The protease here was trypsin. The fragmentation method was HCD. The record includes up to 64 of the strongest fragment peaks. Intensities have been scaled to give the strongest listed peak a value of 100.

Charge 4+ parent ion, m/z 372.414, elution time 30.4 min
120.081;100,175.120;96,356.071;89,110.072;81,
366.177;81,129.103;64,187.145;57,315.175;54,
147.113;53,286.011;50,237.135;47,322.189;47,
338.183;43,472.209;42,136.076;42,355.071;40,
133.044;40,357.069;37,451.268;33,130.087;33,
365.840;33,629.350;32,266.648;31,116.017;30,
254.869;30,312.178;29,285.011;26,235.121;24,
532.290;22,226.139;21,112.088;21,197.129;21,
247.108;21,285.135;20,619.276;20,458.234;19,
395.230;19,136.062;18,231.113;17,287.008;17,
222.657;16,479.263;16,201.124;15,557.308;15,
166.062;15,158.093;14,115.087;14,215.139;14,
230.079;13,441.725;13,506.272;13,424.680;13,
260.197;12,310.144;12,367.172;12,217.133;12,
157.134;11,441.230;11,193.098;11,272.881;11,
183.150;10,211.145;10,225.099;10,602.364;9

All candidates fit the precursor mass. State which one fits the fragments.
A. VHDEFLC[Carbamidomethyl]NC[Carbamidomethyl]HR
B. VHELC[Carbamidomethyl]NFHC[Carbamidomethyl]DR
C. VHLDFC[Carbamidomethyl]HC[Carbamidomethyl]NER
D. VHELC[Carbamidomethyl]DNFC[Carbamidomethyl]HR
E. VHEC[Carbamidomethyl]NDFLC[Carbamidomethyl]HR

Candidate D.

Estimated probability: 0.99
Interpreted peaks: 175.120: y1+, 312.178: y2+, 472.209: y3+, 619.276: y4+, 310.144: y4++, 424.680: y6++, 237.135: b2+, 366.177: b3+, 479.263: b4+, 158.093: y1-NH3+, 338.183: a3+, 451.268: a4+, 110.072: imm H, 112.088: imm R-NH3, 120.081: imm F, 133.044: imm C(cam)